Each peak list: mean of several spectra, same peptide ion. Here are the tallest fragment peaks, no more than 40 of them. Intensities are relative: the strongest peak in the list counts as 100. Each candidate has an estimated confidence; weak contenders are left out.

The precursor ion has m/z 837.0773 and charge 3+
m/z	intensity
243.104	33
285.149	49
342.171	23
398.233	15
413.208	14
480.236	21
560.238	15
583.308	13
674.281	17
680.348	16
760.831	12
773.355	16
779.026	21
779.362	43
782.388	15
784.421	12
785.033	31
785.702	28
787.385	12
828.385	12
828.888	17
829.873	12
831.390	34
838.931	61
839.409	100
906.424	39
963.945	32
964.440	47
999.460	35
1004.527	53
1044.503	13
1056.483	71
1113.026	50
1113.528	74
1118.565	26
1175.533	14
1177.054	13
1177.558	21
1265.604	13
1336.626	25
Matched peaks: 784.42 [y8]; 1044.50 [y10]; 1175.53 [y11]; 828.39 [y15 2+]; 906.42 [y17 2+]; 963.95 [y18 2+]; 999.46 [y19 2+]; 1056.48 [y20 2+]; 1113.03 [y21 2+]; 1177.05 [y22 2+]; 785.03 [y22 3+]; 285.15 [b3]; 398.23 [b4]; 583.31 [b6]; 964.44 [b18 2+]; 831.39 [precursor-NH3 3+]; 828.89 [y15 2+ 13C]; 1113.53 [y21 2+ 13C]; 1177.56 [y22 2+ 13C]
What it could be:
1. GVQLNADGVETHLMMETTGHGALK (fairly confident, 90%)
Molecular formula: C105H173N31O36S2 | Monoisotopic mass: 2508.2101 Da | Intensity explained: 51% | Order not shown by the fragments: G1-V2, G8-V9, E10-L13, M15-E16, G19-K24

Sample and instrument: Organism: Zea mays. Precursors were fragmented using CID.